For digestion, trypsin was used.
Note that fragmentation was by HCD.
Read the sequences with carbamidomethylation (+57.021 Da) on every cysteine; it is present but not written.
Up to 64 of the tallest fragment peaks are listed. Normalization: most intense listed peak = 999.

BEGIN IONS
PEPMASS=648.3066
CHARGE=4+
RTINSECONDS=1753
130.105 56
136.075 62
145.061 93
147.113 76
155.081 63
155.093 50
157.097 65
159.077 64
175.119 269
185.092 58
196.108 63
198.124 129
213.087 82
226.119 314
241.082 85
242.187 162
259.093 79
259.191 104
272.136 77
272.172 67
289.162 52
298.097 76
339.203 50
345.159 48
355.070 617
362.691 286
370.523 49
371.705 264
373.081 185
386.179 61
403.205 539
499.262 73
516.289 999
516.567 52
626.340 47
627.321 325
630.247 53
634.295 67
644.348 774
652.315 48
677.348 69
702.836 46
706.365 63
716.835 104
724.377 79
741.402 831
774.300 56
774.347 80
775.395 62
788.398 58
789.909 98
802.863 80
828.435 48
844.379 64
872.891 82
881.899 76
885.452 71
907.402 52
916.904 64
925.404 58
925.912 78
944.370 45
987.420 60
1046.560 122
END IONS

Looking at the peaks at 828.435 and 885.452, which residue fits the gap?
The interval measures 57.017 and matches glycine (G), residue mass 57.021.

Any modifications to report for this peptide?
No, there is none to report.

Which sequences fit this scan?
* LKGMKDDKEEEEDGTGSPQLNNR (high, 99%)

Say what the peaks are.
175.12 (y_1), 289.16 (y_2), 403.21 (y_3), 516.29 (y_4), 644.35 (y_5), 741.40 (y_6), 828.44 (y_7), 885.45 (y_8), 242.19 (b_2), 788.40 (b_7), 652.32 (b_11^2+), 716.84 (b_12^2+), 774.35 (b_13^2+), 516.57 (b_13^3+), 802.86 (b_14^2+), 881.90 (b_16^2+), 925.40 (b_17^2+), 272.14 (y_2-NH3), 386.18 (y_3-NH3), 499.26 (y_4-NH3), 627.32 (y_5-NH3), 724.38 (y_6-NH3), 362.69 (y_6-NH3^2+), 844.38 (b_15-H2O^2+), 872.89 (b_16-H2O^2+), 916.90 (b_17-NH3^2+), 145.06 (int(GS)), 157.10 (int(SP-CO)), 159.08 (int(GT)), 185.09 (int(SP)), 198.12 (int(PQ-CO)), 226.12 (int(PQ)), 241.08 (int(EE-H2O)), 259.09 (int(EE)), 339.20 (int(PQL)), 925.91 (b_17^2+ isotope)

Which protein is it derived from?
Beta-arrestin-1 (ARRB1, P49407), residues 396 to 418.

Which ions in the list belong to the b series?
b2, b7, b11, b12, b13, b14, b16 and b17.